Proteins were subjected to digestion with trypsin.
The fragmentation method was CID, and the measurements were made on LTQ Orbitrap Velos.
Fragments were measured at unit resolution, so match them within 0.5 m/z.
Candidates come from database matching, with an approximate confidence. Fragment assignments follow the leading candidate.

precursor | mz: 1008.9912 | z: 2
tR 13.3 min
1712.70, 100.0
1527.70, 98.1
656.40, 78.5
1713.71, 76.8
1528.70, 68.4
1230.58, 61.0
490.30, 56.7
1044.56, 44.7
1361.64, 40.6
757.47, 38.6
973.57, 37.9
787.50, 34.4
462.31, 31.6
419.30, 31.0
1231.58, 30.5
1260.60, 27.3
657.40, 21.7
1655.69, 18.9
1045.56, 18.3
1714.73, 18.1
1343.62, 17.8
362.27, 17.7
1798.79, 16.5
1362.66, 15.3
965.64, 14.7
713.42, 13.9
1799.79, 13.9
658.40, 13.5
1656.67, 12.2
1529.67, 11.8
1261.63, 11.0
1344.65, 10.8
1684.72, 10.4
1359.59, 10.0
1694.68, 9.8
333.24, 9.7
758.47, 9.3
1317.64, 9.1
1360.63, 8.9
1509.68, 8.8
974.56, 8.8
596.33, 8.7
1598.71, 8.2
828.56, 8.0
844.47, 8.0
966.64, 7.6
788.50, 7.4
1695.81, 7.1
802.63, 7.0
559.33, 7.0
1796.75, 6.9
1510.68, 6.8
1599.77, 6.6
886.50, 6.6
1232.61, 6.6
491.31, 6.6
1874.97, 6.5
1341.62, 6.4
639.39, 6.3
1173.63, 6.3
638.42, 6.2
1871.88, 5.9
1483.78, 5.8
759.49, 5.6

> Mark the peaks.
* 333.24 = y3 +ASR
* 559.33 = y5 +PE
* 656.40 = y6 +P
* 757.47 = y7 +T
* 886.50 = y8 +E
* 1044.56 = y10 +GT
* 1173.63 = y11 +E
* 1230.58 = y12 +G
* 1359.59 = y13 +E
* 1527.70 = y15 +PA
* 1598.71 = y16 +A
* 1655.69 = y17 +G
* 828.56 = y17++
* 362.27 = b1 +(itraq8)-G
* 419.30 = b2 +G
* 490.30 = b3 +A
* 658.40 = b5 +PA
* 787.50 = b6 +E
* 844.47 = b7 +G
* 973.57 = b8 +E
* 1260.60 = b11 +GTE
* 1361.64 = b12 +T
* 1684.72 = b15 +PPE
* 638.42 = y6-H2O
* 639.39 = y6-NH3
* 1341.62 = y13-H2O
* 1509.68 = y15-H2O
* 1343.62 = b12-H2O
* 462.31 = y4 or a3
* 491.31 = b3 13C
* 657.40 = y6 13C
* 758.47 = y7 13C
* 788.50 = b6 13C
* 974.56 = b8 13C
* 1045.56 = y10 13C
* 1231.58 = y12 13C
* 1261.63 = b11 13C
* 1344.65 = b12-H2O 13C
* 1360.63 = y13 13C
* 1362.66 = b12 13C
* 1528.70 = y15 13C
* 1599.77 = y16 13C
* 1656.67 = y17 13C

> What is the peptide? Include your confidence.
(itraq8)-GGAPAEGEGTETPPEASR, very strong, 99%

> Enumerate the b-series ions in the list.
b1, b2, b3, b5, b6, b7, b8, b11, b12 and b15.

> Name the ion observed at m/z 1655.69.
m/z 1655.69 is labelled y17, which refers to the last 17 residues (GAPAEGEGTETPPEASR), charge 1+.

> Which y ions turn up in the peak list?
y3, y5, y6, y7, y8, y10, y11, y12, y13, y15, y16 and y17.

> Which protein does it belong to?
DNA (cytosine-5)-methyltransferase 3A (Dnmt3a, Q1LZ53, Rattus norvegicus), residues 109 to 126.